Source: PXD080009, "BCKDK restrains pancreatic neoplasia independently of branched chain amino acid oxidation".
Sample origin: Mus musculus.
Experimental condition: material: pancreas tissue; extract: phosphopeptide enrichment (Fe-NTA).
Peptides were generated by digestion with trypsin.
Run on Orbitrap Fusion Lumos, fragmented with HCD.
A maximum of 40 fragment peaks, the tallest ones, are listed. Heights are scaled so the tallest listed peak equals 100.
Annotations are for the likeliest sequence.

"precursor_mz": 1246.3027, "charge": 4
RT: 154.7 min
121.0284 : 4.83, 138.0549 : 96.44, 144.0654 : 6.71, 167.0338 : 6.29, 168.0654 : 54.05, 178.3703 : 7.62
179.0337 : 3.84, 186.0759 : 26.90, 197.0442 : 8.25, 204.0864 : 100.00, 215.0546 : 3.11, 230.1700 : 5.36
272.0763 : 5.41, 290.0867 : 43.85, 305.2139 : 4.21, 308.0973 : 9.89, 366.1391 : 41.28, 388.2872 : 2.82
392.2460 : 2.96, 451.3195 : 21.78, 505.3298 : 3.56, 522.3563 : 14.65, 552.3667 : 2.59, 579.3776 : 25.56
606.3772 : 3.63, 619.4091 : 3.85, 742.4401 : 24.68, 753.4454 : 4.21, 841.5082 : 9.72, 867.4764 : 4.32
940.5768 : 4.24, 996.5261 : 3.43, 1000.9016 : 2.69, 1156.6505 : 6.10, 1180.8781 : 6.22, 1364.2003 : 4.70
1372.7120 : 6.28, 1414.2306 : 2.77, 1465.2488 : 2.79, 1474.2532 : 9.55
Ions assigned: [(138.0549, "HexNAc fragment oxonium"), (144.0654, "HexNAc fragment oxonium"), (168.0654, "HexNAc-2H2O oxonium"), (186.0759, "HexNAc-H2O oxonium"), (204.0864, "HexNAc oxonium"), (290.0867, "NeuGc-H2O oxonium"), (305.2139, "tag ion"), (308.0973, "NeuGc oxonium"), (366.1391, "HexHexNAc oxonium"), (392.2460, "b1+"), (451.3195, "y1+"), (505.3298, "b2+"), (522.3563, "y2+"), (579.3776, "y3+"), (606.3772, "b3+"), (742.4401, "y4+"), (753.4454, "b4+"), (841.5082, "y5+"), (940.5768, "y6+"), (996.5261, "b6+"), (1156.6505, "y8+"), (1372.7120, "Y0++"), (1474.2532, "Y1++")]
Sequence: [TMTpro]-SLTFN[Glycan:HexNAc4Hex5NeuGc2]ESYQDVSEVVYGAK[TMTpro] via the M+1 peak (probable, 90%)
From protein: Antithrombin-III (Serpinc1, P32261)
Order not fixed by the main ion series: N5-E6, S7-V11, S12-E13